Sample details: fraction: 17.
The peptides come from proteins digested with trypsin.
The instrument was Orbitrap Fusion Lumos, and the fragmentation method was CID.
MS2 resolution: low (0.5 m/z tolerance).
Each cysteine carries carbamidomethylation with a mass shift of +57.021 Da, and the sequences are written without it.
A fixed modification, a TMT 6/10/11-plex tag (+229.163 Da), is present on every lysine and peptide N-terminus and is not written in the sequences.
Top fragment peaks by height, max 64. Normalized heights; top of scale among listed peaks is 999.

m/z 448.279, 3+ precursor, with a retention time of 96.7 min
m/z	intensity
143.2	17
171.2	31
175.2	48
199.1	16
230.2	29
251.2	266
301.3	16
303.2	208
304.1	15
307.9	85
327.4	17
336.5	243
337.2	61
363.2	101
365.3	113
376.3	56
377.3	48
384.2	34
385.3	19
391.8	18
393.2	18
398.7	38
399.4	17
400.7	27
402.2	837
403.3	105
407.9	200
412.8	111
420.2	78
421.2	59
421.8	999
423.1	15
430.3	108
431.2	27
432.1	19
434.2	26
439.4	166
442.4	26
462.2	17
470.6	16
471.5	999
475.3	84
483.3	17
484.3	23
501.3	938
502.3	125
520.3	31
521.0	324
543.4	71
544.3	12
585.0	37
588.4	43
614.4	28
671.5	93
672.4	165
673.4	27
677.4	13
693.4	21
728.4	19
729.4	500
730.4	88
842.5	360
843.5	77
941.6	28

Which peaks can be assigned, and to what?
175.2: y1 +R, 303.2: y2 +Q, 402.2: y3 +V, 501.3: y4 +V, 251.2: y4²⁺, 614.4: y5 +I, 307.9: y5²⁺, 671.5: y6 +G, 336.5: y6²⁺, 400.7: y7²⁺ +E, 430.3: b2 +LS, 543.4: b3 +L, 672.4: b4 +E, 729.4: b5 +G, 365.3: b5²⁺, 842.5: b6 +I, 421.8: b6²⁺, 941.6: b7 +V, 471.5: b7²⁺, 521.0: b8²⁺ +V, 585.0: b9²⁺ +Q, 384.2: y3-H2O, 484.3: y4-NH3, 412.8: b6-H2O²⁺, 403.3: y3 M+1, 431.2: b2 M+1, 502.3: y4 M+1, 544.3: b3 M+1, 673.4: b4 M+1, 730.4: b5 M+1, 843.5: b6 M+1

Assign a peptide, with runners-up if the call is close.
  LSLEGIVVQR, high, 99%

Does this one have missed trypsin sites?
Count: 0.

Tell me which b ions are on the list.
b2, b3, b4, b5, b6, b7, b8 and b9.